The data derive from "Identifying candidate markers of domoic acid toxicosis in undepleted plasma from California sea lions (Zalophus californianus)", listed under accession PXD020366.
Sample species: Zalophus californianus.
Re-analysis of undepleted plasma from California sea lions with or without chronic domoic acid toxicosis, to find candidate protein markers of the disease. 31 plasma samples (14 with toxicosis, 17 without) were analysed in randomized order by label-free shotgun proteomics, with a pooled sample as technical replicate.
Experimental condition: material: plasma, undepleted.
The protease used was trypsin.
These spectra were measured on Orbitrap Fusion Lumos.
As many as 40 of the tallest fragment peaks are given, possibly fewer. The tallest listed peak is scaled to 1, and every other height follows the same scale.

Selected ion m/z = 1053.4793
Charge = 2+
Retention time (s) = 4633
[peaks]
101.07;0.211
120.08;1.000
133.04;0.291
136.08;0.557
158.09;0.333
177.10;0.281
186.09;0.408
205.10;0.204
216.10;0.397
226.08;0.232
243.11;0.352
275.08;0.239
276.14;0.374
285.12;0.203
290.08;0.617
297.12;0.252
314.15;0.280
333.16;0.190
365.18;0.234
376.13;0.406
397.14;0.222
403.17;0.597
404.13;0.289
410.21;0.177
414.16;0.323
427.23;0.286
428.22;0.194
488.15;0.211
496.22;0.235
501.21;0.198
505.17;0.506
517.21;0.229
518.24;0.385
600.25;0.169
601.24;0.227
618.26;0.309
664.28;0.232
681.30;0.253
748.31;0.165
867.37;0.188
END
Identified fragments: b(2) (216.10), b(3) (376.13), b(4) (505.17), b(5) (618.26), y(4)-H2O (427.23), y(4)-NH3 (428.22), b(4)-NH3 (488.15), b(5)-H2O (600.25), b(5)-NH3 (601.24), b(6)-NH3 (748.31), int. QNA (314.15), int. GFQ (333.16), int. C(cam)EL (403.17), int. NC(cam)E (404.13), int. YGFQ (496.22), int. NC(cam)EL (517.21), immonium Q (101.07), immonium F (120.08), immonium C(cam) (133.04), immonium Y (136.08)
Top candidate: TNC(cam)ELFETLGEYGFQNAL
Estimated confidence: 55%
Also possible: nothing close